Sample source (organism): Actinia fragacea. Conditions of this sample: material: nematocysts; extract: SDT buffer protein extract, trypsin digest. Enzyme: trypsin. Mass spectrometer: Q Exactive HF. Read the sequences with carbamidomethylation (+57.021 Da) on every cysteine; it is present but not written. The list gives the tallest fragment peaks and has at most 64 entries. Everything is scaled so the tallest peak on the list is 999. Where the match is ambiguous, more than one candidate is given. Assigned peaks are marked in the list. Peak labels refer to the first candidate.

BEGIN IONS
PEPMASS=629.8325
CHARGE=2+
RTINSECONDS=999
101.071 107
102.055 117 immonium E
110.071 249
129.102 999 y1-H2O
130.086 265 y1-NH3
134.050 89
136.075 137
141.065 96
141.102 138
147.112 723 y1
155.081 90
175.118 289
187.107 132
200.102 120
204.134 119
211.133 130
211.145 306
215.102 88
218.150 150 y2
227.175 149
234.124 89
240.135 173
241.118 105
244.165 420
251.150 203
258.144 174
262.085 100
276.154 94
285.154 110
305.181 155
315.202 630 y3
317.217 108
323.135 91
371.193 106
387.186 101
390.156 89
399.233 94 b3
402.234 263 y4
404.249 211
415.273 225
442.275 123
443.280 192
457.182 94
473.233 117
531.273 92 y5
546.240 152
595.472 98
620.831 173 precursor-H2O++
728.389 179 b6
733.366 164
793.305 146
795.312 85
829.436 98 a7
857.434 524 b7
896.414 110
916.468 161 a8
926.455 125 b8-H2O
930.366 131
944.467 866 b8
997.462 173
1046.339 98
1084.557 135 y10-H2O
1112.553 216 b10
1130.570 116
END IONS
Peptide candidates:
1. RIEVTEESPAK (prob. 90%)
Elemental formula: C53H91N15O20; Calculated monoisotopic mass: 1257.6565 Da; Matched intensity: 47%; Neutral mass: 1257.650 Da; Residues whose order the peaks leave open: R1-E3, V4-E6